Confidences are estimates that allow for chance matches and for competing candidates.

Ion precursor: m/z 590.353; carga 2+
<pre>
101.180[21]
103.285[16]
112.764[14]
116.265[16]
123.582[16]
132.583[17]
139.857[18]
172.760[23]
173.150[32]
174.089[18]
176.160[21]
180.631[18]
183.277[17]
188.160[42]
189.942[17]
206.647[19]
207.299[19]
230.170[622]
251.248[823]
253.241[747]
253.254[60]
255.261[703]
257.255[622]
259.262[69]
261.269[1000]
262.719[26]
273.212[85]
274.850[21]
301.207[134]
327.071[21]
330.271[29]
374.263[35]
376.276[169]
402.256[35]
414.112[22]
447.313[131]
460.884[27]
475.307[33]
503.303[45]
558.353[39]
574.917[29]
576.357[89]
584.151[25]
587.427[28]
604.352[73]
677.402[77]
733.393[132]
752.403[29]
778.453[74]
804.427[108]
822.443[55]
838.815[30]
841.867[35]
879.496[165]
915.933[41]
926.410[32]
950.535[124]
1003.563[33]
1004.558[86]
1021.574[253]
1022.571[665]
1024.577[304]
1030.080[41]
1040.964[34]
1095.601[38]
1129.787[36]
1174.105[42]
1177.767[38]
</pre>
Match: [+229.1629]-ATTTEAK[+229.1629]
Chance of being right: 99%
Modifications: a TMT 6/10/11-plex tag on the N-terminus and a TMT 6/10/11-plex tag on K7
Formula: C45[13C]8H92N10[15N]2O17
Calculated mass: 1178.6912 Da
Explained intensity: 24%
Identified fragments: 230.17 is whole tag | 273.21 is a1 | 301.21 is b1 | 374.26 is a2 | 376.28 is y1 | 402.26 is b2 | 447.31 is y2 | 475.31 is a3 | 503.30 is b3 | 558.35 is y3-H2O | 576.36 is y3 | 604.35 is b4 | 677.40 is y4 | 733.39 is b5 | 778.45 is y5 | 804.43 is b6 | 879.50 is y6

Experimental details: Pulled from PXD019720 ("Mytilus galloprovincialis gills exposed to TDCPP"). The sample was obtained from Mytilus galloprovincialis. Recorded for this sample: run type: fraction series; material: gills; mixed conditions: control, solvent control (acetone) and TDCPP 10 µg/L at 7 and 28 days; extract: high pH reversed-phase peptide fraction; fraction: fraction 3. The digestion used trypsin. The instrument was LTQ Orbitrap Elite.